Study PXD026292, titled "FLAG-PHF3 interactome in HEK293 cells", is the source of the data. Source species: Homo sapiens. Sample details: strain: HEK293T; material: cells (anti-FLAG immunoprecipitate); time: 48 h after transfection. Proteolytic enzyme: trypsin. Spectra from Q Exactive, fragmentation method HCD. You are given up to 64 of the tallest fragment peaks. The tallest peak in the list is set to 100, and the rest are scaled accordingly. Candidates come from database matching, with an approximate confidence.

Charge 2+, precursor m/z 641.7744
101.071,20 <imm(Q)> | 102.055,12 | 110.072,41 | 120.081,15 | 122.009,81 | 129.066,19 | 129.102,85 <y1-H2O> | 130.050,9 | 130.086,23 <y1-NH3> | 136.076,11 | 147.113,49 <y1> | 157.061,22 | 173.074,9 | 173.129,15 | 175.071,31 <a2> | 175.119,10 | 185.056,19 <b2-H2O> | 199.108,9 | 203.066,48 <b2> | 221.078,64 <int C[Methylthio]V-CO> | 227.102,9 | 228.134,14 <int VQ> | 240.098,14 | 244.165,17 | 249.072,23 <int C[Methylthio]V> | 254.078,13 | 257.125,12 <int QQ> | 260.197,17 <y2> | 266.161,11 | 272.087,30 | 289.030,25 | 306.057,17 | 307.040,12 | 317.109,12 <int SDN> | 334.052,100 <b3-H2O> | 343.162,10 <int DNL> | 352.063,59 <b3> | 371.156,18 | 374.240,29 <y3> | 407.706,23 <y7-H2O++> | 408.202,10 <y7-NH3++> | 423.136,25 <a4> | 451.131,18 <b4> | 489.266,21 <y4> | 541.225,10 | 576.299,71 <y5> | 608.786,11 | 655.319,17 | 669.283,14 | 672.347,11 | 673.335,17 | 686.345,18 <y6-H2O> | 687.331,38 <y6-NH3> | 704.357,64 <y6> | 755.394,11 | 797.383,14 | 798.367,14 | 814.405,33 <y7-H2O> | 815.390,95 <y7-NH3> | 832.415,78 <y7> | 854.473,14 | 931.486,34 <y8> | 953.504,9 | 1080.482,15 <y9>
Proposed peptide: N[Deamidated]SC[Methylthio]VQQSDNLK
P(correct): 98%
Error: +1.0 ppm; Share of listed intensity explained: 67%; Backbone bonds with an ion: 9 of 10; Species: Homo sapiens; Observed mass: 1281.534 Da